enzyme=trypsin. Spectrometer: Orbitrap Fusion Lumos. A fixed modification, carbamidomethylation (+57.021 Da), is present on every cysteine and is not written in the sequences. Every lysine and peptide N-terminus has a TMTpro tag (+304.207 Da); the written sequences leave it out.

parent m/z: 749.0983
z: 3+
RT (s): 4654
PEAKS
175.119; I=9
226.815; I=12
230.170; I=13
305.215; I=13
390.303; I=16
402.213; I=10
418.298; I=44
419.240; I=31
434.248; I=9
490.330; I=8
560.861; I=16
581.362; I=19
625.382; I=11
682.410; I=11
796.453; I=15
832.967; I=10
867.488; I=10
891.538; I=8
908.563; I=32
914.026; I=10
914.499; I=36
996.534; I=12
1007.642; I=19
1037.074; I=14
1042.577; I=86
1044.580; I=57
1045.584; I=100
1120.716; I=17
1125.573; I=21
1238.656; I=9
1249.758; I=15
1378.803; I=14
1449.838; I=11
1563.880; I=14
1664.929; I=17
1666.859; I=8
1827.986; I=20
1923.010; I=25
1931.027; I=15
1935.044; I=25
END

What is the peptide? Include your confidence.
IYTNAEELVGKPFR (confidence 0.99)

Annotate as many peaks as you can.
y1 at 175.119; cleaved tag at 305.215; a1 at 390.303; y3-NH3 at 402.213; b1 at 418.298; y3 at 419.240; internal GK at 490.330; y7++ at 560.861; b2 at 581.362; y8++ at 625.382; b3 at 682.410; b4 at 796.453; y12++ at 832.967; b5 at 867.488; y5-NH3 at 891.538; y5 at 908.563; b11++ at 914.026; y13++ at 914.499; b6 at 996.534; y7 at 1120.716; b7 at 1125.573; b8 at 1238.656; y8 at 1249.758; y9 at 1378.803; y10 at 1449.838; y11 at 1563.880; y12 at 1664.929; y13 at 1827.986

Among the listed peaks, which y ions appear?
y1, y3, y5, y7, y8, y9, y10, y11, y12 and y13.

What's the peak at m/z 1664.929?
Ion y12 is the peak at m/z 1664.929: the last 12 residues (TNAEELVGKPFR), charge 1+.